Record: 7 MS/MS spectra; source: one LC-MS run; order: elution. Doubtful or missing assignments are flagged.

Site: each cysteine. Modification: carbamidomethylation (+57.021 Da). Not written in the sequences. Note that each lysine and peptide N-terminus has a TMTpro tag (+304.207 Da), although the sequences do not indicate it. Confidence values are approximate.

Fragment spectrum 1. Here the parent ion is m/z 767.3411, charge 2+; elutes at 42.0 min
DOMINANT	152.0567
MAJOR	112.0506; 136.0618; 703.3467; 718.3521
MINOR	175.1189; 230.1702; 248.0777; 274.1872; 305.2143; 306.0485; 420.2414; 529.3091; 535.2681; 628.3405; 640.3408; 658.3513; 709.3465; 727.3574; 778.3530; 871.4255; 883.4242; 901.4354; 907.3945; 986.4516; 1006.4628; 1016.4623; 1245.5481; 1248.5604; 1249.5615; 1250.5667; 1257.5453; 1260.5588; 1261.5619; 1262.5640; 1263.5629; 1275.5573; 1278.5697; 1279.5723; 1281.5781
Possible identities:
1) DDQDEVSS(+79.97)VR (leaning)
2) DDQDEVS(+79.97)SVR (doubtful)
Source protein: La ribonucleoprotein 1B (Larp1b, F6U5V1)
Residues: 335-344
Observed mass: 1532.668 Da
Annotation, taking the likeliest candidate:
* 175.1189 = y_1 +R
* 274.1872 = y_2 +V
* 420.2414 = b_1 +D
* 535.2681 = b_2 +D
* 778.3530 = b_4 +QD
* 907.3945 = b_5 +E
* 1006.4628 = b_6 +V
* 529.3091 = y_5-H3PO4
* 658.3513 = y_6-H3PO4
* 901.4354 = y_8-H3PO4
* 1016.4623 = y_9-H3PO4
* 718.3521 = precursor-H3PO4^2
* 305.2143 = cleaved tag

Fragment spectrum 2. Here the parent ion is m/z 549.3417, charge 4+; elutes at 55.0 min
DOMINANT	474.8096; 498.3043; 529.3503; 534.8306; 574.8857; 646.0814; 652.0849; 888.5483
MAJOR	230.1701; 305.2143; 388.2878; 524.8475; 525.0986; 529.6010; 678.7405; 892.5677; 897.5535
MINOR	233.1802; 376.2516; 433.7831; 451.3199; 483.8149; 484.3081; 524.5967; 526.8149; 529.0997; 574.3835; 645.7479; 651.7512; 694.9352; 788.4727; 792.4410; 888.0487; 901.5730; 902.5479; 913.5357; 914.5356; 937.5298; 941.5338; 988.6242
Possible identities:
1) AAKS(+79.97)PAKPK (fairly confident)
PTMs: phosphorylation on S4
Calculated monoisotopic mass: 2193.3393 Da
Intensity explained: 22%
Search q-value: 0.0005
Observed mass: 2193.338 Da
Annotation:
* 451.3199 = y_1 +K
* 574.8857 = y_5^2
* 376.2516 = b_1 +A
* 474.8096 = b_4-H3PO4^2
* 524.8475 = precursor-H3PO4^4
* 305.2143 = cleaved tag
* 525.0986 = precursor-H3PO4^4 M+1

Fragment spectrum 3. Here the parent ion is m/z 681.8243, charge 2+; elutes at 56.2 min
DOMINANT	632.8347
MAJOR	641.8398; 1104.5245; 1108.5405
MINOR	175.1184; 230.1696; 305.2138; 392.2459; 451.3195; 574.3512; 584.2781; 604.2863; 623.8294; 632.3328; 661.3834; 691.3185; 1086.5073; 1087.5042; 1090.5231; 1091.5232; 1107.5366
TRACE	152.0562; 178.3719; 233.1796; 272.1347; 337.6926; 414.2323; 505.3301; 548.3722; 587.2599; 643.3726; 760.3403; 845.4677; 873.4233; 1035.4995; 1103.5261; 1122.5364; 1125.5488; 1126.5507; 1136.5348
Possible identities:
1) SIS(+79.97)SPSMNR (confident)
PTMs: phosphorylation on S3
Calculated monoisotopic mass: 1361.6335 Da
Intensity explained: 44%
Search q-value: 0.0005
Source protein: Kinesin family member 13B (Kif13b, A0A286YCV9)
Residues: 1378-1386
Observed mass: 1361.634 Da
Annotation:
* 175.1184 = y_1 +R
* 604.2863 = y_5
* 691.3185 = y_6 +S
* 392.2459 = b_1 +S
* 505.3301 = b_2 +I
* 272.1347 = y_2-NH3
* 587.2599 = y_5-NH3
* 760.3403 = y_7-H3PO4
* 873.4233 = y_8-H3PO4
* 574.3512 = b_3-H3PO4
* 661.3834 = b_4-H3PO4
* 845.4677 = b_6-H3PO4
* 632.8347 = precursor-H3PO4^2
* 305.2138 = cleaved tag

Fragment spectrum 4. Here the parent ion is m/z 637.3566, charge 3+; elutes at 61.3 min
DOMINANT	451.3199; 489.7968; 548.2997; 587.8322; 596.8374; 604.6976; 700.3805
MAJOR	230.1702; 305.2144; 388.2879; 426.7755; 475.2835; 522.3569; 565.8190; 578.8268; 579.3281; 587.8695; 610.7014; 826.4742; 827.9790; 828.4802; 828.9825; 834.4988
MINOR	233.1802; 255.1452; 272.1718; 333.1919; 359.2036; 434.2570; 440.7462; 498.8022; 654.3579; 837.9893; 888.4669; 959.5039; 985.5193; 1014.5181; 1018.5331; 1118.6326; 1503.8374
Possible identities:
1) KDGS(+79.97)PSQAK (confident)
PTMs: phosphorylation on S4
Calculated monoisotopic mass: 1909.0492 Da
Intensity explained: 26%
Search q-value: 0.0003
Source protein: Ribosome-binding protein 1 (Rrbp1, Q99PL5)
Residues: 783-791
Observed mass: 1909.048 Da
Annotation:
* 451.3199 = y_1 +K
* 522.3569 = y_2 +A
* 834.4988 = y_5 +PSQ
* 426.7755 = b_2^2 +KD
* 489.7968 = b_4-H3PO4^2
* 604.6976 = precursor-H3PO4^3
* 305.2144 = cleaved tag

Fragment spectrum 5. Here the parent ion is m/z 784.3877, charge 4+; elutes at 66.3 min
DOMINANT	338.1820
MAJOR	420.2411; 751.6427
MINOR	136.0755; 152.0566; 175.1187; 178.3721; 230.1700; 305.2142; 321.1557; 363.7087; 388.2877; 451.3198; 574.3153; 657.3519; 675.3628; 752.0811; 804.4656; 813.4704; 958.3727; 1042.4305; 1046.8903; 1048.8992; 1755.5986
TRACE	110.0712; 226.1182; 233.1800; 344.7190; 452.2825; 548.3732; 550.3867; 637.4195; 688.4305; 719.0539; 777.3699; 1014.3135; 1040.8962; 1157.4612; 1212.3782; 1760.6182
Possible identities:
1) DPGTPENGNDQPQS(+79.97)DKESVK (leaning)
2) DPGT(+79.97)PENGNDQPQSDKESVK (doubtful)
Source protein: Endomucin (Emcn, Q9R0H2)
Residues: 220-239
Observed mass: 3133.522 Da
Annotation, taking the likeliest candidate:
* 451.3198 = y_1 +K
* 550.3867 = y_2 +V
* 637.4195 = y_3 +S
* 420.2411 = b_1 +D
* 574.3153 = b_3 +PG
* 675.3628 = b_4 +T
* 804.4656 = y_9-H3PO4^2
* 657.3519 = b_4-H2O
* 305.2142 = cleaved tag

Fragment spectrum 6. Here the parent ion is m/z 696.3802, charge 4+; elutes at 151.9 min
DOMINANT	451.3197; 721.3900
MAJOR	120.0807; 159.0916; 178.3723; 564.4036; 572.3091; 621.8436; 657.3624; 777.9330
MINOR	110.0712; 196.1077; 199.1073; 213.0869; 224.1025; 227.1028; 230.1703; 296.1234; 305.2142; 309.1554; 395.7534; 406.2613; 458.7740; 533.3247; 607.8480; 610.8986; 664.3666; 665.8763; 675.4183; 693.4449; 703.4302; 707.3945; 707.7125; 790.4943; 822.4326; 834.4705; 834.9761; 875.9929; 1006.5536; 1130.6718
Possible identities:
1) TPFQVEHVAQLLTGS(+79.97)PELK (fairly confident)
2) TPFQVEHVAQLLT(+79.97)GSPELK (doubtful)
PTMs: phosphorylation on S15
Calculated monoisotopic mass: 2781.4963 Da
Intensity explained: 69%
Source protein: m7GpppX diphosphatase (Dcps, Q9DAR7)
Residues: 86-104
Observed mass: 2781.492 Da
Annotation, taking the likeliest candidate:
* 451.3197 = y_1 +K
* 564.4036 = y_2 +L
* 693.4449 = y_3 +E
* 790.4943 = y_4 +P
* 395.7534 = y_4^2
* 406.2613 = b_1 +T
* 1006.5536 = b_6
* 572.3091 = b_7^2 +H
* 621.8436 = b_8^2 +V
* 657.3624 = b_9^2 +A
* 721.3900 = b_10^2 +Q
* 777.9330 = b_11^2 +L
* 834.4705 = b_12^2 +L
* 458.7740 = y_6-H3PO4^2
* 1130.6718 = y_8-H3PO4
* 875.9929 = b_13-H2O^2
* 199.1073 = int(PE-CO)
* 227.1028 = int(PE)
* 110.0712 = immonium H
* 120.0807 = immonium F
* 305.2142 = cleaved tag
* 834.9761 = b_12^2 M+1

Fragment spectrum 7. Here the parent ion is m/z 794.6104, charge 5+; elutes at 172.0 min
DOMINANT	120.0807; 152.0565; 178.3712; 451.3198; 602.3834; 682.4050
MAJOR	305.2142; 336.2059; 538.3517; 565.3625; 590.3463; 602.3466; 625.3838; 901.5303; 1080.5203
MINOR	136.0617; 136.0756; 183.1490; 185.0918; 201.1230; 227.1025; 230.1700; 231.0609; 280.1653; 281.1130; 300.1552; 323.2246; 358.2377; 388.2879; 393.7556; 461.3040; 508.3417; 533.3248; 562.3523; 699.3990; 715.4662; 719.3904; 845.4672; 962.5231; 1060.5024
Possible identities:
1) SPIIADLS(+79.97)LSLPSIPEVASDDERVDEVGDGGK (doubtful)
2) SPIIADLSLSLPSIPEVAS(+79.97)DDERVDEVGDGGK (doubtful)
3) SPIIADLSLS(+79.97)LPSIPEVASDDERVDEVGDGGK (doubtful)
Observed mass: 3968.016 Da
Annotation, taking the likeliest candidate:
* 451.3198 = y_1 +K
* 508.3417 = y_2 +G
* 565.3625 = y_3 +G
* 602.3834 = b_3 +SPI
* 715.4662 = b_4 +I
* 901.5303 = b_6 +AD
* 1080.5203 = y_18-H2O^2
* 461.3040 = a_2
* 300.1552 = int(IAD)
* 305.2142 = cleaved tag

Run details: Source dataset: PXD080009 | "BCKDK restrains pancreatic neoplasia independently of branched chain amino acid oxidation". Sample organism: Mus musculus. Enzyme used for proteolysis: trypsin. Tandem mass spectra were obtained on Orbitrap Fusion Lumos by means of HCD fragmentation.